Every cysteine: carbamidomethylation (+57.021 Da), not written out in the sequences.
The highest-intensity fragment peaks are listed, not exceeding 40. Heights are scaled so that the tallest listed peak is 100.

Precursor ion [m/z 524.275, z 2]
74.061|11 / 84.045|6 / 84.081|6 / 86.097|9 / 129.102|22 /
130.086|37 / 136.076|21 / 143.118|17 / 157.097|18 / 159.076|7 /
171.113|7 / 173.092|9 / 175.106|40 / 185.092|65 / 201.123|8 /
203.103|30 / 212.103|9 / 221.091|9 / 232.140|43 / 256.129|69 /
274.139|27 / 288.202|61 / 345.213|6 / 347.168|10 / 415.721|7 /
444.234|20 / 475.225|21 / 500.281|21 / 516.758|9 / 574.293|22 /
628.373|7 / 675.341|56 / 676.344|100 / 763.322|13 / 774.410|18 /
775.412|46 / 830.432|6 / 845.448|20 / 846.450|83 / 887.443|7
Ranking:
#1 TTAVTVQDGR	99%
Elemental formula: C42H74N14O17
Monoisotopic mass: 1046.5356 Da
Bonds covered: 7 of 9
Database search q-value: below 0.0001
Species: Amycolatopsis mediterranei
Order not shown by the fragments: G9-R10
Peak labels: 232.140 y(2), 347.168 y(3), 475.225 y(4), 574.293 y(5), 675.341 y(6), 774.410 y(7), 845.448 y(8), 203.103 b(2), 274.139 b(3), 185.092 b(2)-H2O, 256.129 b(3)-H2O, 74.061 a(1), 175.106 a(2), 143.118 internal AV-CO, 171.113 internal AV, 173.092 internal TA, 201.123 internal VT, 84.045 imm Q-NH3

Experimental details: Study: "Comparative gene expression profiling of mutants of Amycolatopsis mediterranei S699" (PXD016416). Sample species: Amycolatopsis mediterranei S699. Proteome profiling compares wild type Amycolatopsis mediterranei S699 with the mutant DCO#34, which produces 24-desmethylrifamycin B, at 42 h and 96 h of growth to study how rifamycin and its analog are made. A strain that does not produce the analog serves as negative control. Sample conditions: material: cells. Proteins were proteolysed with trypsin. The measurements were made on Q Exactive.